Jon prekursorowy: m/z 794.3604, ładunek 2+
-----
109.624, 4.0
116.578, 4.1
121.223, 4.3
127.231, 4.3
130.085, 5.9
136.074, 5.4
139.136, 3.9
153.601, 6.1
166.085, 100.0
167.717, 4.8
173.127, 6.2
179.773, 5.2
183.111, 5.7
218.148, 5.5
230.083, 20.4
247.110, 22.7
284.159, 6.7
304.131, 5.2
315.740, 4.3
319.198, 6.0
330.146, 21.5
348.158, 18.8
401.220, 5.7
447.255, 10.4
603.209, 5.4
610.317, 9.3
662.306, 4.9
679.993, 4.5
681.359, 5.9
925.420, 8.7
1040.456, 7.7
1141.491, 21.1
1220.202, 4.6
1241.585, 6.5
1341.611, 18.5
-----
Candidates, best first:
* VM(+15.99)TVTDDEAYQTAK	firm, 99%
Modified residues: oxidation on M2
Calculated mass: 1586.7134 Da
Error: -4.5 ppm
Intensity explained: 48%
Backbone bonds with an ion: 9 of 13
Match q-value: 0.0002
Source protein: cysteine synthase (cysK, A0A0K2GDY0)
Residues: 242-255
Protein's organism: Nitrospira moscoviensis
Observed mass: 1586.706 Da
Residues the ladder does not order: V1-M2, V4-T5, D7-E8, A13-K14
Fragment matches: y1-NH3 at 130.085 | immonium Y at 136.074 | b2-CH4SO at 183.111 | y2 at 218.148 | b2 at 247.110 | b3-CH4SO at 284.159 | y3 at 319.198 | b3-H2O at 330.146 | b3 at 348.158 | y4 at 447.255 | y5 at 610.317 | y12-H2O++ at 662.306 | y6 at 681.359 | y8 at 925.420 | y9 at 1040.456 | b10 at 1141.491 | y12 at 1341.611

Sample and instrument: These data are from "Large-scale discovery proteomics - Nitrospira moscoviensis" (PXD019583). Sample origin: Nitrospira moscoviensis. The proteins had been digested by trypsin. The instrument was Q Exactive.